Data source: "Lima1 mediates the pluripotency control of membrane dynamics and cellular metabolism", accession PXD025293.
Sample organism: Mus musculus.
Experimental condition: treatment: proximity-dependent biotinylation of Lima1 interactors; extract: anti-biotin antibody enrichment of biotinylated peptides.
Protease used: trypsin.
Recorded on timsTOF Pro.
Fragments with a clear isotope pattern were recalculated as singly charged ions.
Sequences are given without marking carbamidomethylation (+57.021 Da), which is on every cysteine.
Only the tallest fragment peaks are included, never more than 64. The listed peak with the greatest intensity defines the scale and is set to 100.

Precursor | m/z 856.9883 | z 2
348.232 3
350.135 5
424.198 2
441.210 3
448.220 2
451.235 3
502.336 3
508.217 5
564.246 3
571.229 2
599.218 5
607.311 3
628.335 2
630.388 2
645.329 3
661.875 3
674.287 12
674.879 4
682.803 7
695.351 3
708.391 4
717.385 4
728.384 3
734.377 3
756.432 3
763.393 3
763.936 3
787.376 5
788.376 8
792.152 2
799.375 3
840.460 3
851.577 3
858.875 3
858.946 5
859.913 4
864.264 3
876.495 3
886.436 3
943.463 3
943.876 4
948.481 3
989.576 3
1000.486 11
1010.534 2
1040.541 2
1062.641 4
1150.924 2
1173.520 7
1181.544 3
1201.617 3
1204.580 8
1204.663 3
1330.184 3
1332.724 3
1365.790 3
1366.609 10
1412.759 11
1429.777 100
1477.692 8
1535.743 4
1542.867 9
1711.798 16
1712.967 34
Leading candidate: LGIPQNTLM(ox)VQTLLR 0.99
Monoisotopic mass: 1711.9655 Da
Precursor error: -2.0 ppm
Explained intensity: 44%
Bond coverage: 8 of 14
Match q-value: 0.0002
Residues the ladder does not order: L1-G2, N6-T7, M9-V10, T12-R15
Identified fragments: 441.21 (int(PQNT)); 502.34 (y4); 630.39 (y5); 876.50 (y7); 989.58 (y8); 1204.66 (y10); 1332.72 (y11); 1412.76 (y12-NH3); 1429.78 (y12); 1542.87 (y13); 1712.97 (p)